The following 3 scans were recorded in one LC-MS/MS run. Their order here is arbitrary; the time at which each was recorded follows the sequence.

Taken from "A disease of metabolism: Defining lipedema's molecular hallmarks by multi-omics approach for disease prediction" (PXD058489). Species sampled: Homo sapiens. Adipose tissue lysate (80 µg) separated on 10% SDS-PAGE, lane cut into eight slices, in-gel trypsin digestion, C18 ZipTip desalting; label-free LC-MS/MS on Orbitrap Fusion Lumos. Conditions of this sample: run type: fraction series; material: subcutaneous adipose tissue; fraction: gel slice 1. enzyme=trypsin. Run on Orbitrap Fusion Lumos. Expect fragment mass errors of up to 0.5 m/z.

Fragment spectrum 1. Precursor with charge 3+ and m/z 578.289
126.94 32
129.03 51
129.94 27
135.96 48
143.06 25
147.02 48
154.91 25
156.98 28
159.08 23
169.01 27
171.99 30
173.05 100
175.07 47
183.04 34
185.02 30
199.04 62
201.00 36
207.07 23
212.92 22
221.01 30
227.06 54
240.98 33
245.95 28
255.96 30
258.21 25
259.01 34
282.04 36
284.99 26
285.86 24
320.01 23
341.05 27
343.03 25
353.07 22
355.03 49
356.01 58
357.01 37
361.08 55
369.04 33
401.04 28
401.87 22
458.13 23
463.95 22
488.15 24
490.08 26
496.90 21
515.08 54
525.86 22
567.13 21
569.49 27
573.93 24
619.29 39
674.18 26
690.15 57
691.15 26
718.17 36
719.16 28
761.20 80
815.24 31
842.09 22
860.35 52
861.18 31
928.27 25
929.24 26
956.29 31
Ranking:
- GNSFPASLVVAAEEGER, 99%
Interpreted peaks:
156.98 → y1-H2O
171.99 → b2
175.07 → y1
240.98 → b3-H2O
259.01 → b3
361.08 → y3
490.08 → y4
619.29 → y5
690.15 → y6
691.15 → y6 M+1
761.20 → y7
860.35 → y8
861.18 → y8 M+1
RT: 112.9 min

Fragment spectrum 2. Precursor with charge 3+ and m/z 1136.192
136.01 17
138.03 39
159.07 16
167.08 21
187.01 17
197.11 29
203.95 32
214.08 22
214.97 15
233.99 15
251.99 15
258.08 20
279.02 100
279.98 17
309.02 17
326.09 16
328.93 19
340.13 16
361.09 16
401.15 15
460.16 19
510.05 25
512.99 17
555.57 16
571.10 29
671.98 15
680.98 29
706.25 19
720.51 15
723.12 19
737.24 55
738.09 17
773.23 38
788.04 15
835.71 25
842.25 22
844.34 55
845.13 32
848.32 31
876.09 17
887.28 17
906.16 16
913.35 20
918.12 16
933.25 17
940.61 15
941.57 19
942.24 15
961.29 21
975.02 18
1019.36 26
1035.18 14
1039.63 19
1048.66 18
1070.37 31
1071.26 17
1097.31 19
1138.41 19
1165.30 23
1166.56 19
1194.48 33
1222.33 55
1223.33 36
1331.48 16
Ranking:
- GRFPLYNLGFGHNVDFNFLEVM[+15.9949]SM[+15.9949]ENNGR, 99%
Interpreted peaks:
136.01 → imm. Y
214.08 → b2 or y2-H2O
328.93 → y3-NH3
361.09 → b3
460.16 → y4
571.10 → b5
706.25 → a6
737.24 → b13++ or b19+++
844.34 → b15++
848.32 → b7
918.12 → b16++ or y15++
961.29 → b8
975.02 → b17++
1048.66 → b18++
1165.30 → b10
1222.33 → b11
1331.48 → a12
RT: 130.4 min

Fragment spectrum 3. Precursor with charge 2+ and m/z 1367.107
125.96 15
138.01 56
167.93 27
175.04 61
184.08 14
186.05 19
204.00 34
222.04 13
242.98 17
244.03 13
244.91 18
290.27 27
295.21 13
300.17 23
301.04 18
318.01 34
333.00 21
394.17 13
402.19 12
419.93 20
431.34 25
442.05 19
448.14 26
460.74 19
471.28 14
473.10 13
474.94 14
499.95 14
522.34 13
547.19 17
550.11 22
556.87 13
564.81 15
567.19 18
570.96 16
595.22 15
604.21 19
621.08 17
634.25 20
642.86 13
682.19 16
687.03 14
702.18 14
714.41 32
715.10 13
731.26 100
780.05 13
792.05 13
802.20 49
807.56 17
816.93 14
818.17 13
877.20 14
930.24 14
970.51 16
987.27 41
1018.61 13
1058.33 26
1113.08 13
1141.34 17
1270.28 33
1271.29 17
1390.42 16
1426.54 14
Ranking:
- FGQDFSTFLEAGVEM[+15.9949]AGQAPSQEDR, 99%
Interpreted peaks:
175.04 → y1
290.27 → y2
333.00 → b3
448.14 → b4
547.19 → y4
567.19 → a5
595.22 → b5
634.25 → y5
682.19 → b6
731.26 → y6
802.20 → y7
930.24 → b8 or y8
987.27 → y9
1058.33 → y10
RT: 132.5 min